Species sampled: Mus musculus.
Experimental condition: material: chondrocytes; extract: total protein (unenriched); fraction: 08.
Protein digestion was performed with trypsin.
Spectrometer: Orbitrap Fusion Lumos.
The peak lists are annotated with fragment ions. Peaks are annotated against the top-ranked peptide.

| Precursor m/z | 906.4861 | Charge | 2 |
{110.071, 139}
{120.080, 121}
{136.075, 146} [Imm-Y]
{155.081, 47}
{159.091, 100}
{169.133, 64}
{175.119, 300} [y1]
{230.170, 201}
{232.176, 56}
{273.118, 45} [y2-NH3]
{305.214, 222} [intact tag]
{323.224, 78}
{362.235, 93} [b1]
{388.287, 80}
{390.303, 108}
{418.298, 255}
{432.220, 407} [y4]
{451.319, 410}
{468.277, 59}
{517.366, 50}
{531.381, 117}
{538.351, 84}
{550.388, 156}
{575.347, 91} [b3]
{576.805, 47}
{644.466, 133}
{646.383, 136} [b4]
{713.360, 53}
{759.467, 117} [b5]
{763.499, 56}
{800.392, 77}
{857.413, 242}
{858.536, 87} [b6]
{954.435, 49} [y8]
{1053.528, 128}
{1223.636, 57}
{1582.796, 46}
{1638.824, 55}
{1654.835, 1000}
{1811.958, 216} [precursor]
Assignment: [TMTpro]-GVNAIVYMIDAADR, near certain, 99%
Mods: a TMTpro tag on the N-terminus
Monoisotopic mass: 1810.9572 Da
Error: +0.2 ppm
Cleavages seen: 7 of 13
From protein: ADP-ribosylation factor-like protein 8B (Arl8b, Q9CQW2)
Protein's organism: Mus musculus
Observed mass: 1810.958 Da
Order not fixed by the main ion series: V2-N3, Y7-D10, A11-D13